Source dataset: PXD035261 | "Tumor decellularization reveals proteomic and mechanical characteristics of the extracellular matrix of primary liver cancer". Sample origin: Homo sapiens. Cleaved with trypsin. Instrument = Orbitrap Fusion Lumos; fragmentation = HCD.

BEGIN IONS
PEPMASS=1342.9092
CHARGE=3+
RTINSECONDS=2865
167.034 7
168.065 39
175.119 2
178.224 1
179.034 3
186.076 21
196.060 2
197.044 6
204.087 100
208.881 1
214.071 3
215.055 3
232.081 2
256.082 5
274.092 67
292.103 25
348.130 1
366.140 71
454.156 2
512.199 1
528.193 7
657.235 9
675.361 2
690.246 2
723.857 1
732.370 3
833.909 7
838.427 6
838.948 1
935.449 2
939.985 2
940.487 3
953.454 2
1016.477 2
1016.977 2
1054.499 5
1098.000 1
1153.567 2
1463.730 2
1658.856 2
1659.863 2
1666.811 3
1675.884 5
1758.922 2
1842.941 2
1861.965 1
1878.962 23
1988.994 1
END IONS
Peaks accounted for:
175.119  y1 +R
675.361  y5
838.427  y6 +Y
953.454  y7 +D
1054.499  y8 +T
1153.567  y9 +V
1463.730  y12 +PVN
732.370  y12^2+
935.449  y7-H2O
723.857  y12-NH3^2+
168.065  HexNAc-2H2O
186.076  HexNAc-H2O
204.087  HexNAc
274.092  NeuAc-H2O
292.103  NeuAc
366.140  HexHexNAc
512.199  HexHexNAcFuc
528.193  Hex2HexNAc
657.235  HexHexNAcNeuAc
939.985  Y1^2+
1675.884  Y0
1878.962  Y1
940.487  Y1^2+ 13C
Ranking: {"VLPVN(HexNAc4Hex5Fuc1NeuAc2)VTDYC(cam)QLVR": "90%"}
Modified residues: an N-glycan of composition HexNAc4Hex5Fuc1NeuAc2 on N5 and carbamidomethylation on C10; Precursor mass error: -0.2 ppm; Explained intensity: 86%; Organism: Homo sapiens; Order not fixed by the main ion series: V1-L2, P3-N5, C10-V13